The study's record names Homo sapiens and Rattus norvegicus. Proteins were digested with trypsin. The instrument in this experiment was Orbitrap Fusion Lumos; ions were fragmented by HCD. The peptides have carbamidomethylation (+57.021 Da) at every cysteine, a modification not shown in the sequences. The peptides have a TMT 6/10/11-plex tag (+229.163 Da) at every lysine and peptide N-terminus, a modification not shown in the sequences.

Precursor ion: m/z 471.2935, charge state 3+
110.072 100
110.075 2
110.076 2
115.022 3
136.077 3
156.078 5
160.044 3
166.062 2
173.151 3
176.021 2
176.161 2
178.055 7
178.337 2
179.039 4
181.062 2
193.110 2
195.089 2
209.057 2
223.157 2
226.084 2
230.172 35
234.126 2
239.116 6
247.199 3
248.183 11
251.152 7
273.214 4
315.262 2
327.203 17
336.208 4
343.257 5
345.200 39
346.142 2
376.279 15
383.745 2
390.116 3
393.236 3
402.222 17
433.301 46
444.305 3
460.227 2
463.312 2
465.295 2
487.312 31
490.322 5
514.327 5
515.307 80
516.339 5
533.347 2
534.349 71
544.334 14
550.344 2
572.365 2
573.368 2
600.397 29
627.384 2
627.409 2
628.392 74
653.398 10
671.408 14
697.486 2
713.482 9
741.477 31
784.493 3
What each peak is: 376.279 y1; 433.301 y2; 534.349 y3; 671.408 y4; 336.208 y4++; 784.493 y5; 345.200 b1; 402.222 b2; 515.307 b3; 628.392 b4; 741.477 b5; 516.339 y3-H2O; 653.398 y4-H2O; 327.203 y4-H2O++; 383.745 y5-H2O++; 487.312 a3; 600.397 a4; 713.482 a5; 465.295 p-H2O+++; 223.157 internal-LH-CO; 239.116 internal-HT; 251.152 internal-LH; 110.072 H immonium; 230.172 tag ion
Best candidate: N(deam)GLILHTGK (very strong)
Modifications: deamidation on N1
Theoretical neutral mass: 1410.8600 Da
Error: -1.0 ppm
Matched intensity: 83%
Backbone bonds with an ion: 8 of 8
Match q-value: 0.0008